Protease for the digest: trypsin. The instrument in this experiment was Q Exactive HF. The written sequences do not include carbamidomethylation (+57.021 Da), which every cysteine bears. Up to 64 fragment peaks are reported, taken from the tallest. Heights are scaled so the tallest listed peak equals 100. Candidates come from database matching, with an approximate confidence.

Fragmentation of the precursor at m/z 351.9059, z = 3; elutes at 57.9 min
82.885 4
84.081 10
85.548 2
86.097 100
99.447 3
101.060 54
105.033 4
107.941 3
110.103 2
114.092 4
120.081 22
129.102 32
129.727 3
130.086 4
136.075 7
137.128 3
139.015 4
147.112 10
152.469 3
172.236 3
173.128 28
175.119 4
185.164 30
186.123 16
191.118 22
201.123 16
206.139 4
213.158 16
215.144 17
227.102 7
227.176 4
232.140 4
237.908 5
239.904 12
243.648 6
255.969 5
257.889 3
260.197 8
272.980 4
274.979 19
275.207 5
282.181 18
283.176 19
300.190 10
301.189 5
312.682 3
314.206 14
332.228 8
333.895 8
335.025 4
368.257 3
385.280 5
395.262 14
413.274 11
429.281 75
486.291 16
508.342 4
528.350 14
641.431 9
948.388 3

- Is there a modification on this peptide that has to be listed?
  No, nothing to report.

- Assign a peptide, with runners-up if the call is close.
  * IVSLLVPGKK (99%)

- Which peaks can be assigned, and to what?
  86.097 [imm. L/I]; 429.281 [y4+]; 129.102 [y1-H2O+]; 185.164 [a2+]; 173.128 [SL-CO internal]; 283.176 [PGK internal]; 282.181 [b3-H2O+]; 215.144 [y4++]; 201.123 [SL internal]; 186.123 [GK internal]; 213.158 [b2+]; 314.206 [SLL internal]; 528.350 [y5+]; 395.262 [b4-H2O+]; 413.274 [b4+]; 84.081 [imm. K-NH3]; 147.112 [y1+]; 300.190 [b3+]; 641.431 [y6+]; 332.228 [y3+]; 385.280 [a4+]; 275.207 [y2+]; 130.086 [y1-NH3+]; 227.176 [LL internal]

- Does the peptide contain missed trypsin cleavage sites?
  The chain stayed uncut after K9, which makes 1.